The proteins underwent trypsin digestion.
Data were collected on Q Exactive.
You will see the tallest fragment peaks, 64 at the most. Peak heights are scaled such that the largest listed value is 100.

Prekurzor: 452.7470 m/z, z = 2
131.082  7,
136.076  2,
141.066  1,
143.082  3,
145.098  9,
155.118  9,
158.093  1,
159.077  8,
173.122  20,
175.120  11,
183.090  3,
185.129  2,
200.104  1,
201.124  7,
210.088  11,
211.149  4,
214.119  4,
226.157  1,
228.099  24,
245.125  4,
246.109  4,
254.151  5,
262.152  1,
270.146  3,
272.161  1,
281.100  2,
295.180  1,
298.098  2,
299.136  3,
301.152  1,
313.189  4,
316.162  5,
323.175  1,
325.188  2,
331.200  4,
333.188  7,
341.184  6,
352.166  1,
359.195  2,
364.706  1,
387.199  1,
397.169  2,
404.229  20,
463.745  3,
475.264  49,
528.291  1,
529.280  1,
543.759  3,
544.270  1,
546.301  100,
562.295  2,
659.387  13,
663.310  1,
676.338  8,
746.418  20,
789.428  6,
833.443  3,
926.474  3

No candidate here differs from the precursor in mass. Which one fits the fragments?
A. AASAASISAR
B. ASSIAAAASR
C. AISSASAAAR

B, ASSIAAAASR.

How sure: secure
Annotated peaks: 546.301 -> y6, 475.264 -> y5, 228.099 -> b3-H2O, 404.229 -> y4, 746.418 -> y8, 659.387 -> y7, 175.120 -> y1, 159.077 -> b2, 333.188 -> y3, 201.124 -> int SI, 131.082 -> a2, 341.184 -> b4-H2O, 316.162 -> y3-NH3, 246.109 -> b3, 245.125 -> y2-NH3, 214.119 -> int AAA, 331.200 -> a4, 833.443 -> y9, 143.082 -> int AA, 185.129 -> int IA, 359.195 -> b4, 262.152 -> y2, 387.199 -> y4-NH3, 141.066 -> b2-H2O, 158.093 -> y1-NH3, 528.291 -> y6-H2O, 529.280 -> y6-NH3, 364.706 -> y8-H2O 2+, 301.152 -> int AAAS
Probable co-eluting peptide: TAVC[Carbamidomethyl]HLNSSGGVR, 3+, precursor 453.23. Ions: 272.161 -> b3, 562.295 -> y6, 676.338 -> y7, 789.428 -> y8